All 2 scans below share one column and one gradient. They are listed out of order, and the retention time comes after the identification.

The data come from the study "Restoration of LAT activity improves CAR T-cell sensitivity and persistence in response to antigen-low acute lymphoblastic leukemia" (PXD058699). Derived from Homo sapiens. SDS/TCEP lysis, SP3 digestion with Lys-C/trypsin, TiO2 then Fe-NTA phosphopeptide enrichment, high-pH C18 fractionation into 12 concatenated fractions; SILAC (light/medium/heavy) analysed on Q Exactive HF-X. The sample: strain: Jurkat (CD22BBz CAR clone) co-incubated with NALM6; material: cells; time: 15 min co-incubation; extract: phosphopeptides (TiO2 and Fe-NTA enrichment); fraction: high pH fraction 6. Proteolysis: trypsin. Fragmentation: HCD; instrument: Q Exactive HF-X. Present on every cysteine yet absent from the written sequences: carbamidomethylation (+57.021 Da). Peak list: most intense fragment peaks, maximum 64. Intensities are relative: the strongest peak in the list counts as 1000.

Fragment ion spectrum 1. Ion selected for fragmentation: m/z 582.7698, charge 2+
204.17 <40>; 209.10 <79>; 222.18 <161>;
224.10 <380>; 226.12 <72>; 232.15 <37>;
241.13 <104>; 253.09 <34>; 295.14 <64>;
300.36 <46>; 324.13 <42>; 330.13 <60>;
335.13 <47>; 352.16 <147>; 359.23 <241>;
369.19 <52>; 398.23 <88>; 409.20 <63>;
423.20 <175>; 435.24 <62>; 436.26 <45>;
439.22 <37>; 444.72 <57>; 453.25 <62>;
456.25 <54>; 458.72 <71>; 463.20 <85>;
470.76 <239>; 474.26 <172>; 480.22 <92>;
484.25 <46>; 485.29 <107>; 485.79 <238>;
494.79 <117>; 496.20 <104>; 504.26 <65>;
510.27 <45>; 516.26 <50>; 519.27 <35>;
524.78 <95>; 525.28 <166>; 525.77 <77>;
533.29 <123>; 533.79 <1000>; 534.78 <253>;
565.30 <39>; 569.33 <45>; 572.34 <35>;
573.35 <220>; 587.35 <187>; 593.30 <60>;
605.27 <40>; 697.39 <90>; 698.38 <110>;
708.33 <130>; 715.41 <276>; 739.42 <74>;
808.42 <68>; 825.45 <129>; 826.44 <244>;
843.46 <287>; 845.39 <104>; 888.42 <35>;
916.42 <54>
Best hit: GS(ph)PQQIDHAK(+4) (confidence 99%)
Ion assignments:
204.17  y2-H2O
209.10  int(HA)
222.18  y2
224.10  b3-H3PO4
226.12  int(PQ)
253.09  int(DH)
324.13  int(DHA)
352.16  b4-H3PO4
359.23  y3
423.20  b8-H3PO4 2+
456.25  y4-H2O
458.72  b9-H3PO4 2+
470.76  y8 2+
474.26  y4
480.22  b5-H3PO4
533.79  precursor-H3PO4 2+
569.33  y5-H2O
587.35  y5
593.30  b6-H3PO4
697.39  y6-H2O
698.38  y6-NH3
708.33  b7-H3PO4
715.41  y6
825.45  y7-H2O
826.44  y7-NH3
843.46  y7
845.39  b8-H3PO4
916.42  b9-H3PO4
tR = 0.5 min

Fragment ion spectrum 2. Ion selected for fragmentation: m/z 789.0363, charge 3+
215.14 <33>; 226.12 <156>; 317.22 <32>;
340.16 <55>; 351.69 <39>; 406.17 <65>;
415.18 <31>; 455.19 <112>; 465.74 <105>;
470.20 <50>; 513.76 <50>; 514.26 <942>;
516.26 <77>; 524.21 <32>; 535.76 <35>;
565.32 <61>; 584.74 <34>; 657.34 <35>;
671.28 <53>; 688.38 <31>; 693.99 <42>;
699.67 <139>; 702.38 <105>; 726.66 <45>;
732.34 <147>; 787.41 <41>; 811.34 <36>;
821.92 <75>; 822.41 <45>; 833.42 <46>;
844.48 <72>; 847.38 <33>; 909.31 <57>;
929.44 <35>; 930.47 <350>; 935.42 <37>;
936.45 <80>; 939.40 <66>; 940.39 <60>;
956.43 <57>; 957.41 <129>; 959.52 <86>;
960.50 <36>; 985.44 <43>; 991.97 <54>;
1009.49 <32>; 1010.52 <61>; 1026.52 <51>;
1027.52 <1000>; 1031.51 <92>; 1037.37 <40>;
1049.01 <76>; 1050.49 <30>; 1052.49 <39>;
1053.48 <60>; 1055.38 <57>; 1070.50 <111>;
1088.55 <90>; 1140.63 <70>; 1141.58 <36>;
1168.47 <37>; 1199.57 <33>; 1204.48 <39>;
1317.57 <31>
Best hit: VAPQNDS(ph)FGTQLPPMHQQQR(+6) (confidence 95%)
Ion assignments:
226.12  int(PQ)
340.16  int(PQN)
351.69  y5 2+
455.19  int(PQND)
465.74  y7 2+
514.26  y8 2+
565.32  y4
702.38  y5
732.34  y18 3+
787.41  y13 2+
821.92  y14-H3PO4 2+
833.42  y6
930.47  y7
936.45  y16-H3PO4 2+
985.44  y16 2+
1027.52  y8
1049.01  y18-H3PO4 2+
1140.63  y9
tR = 65.5 min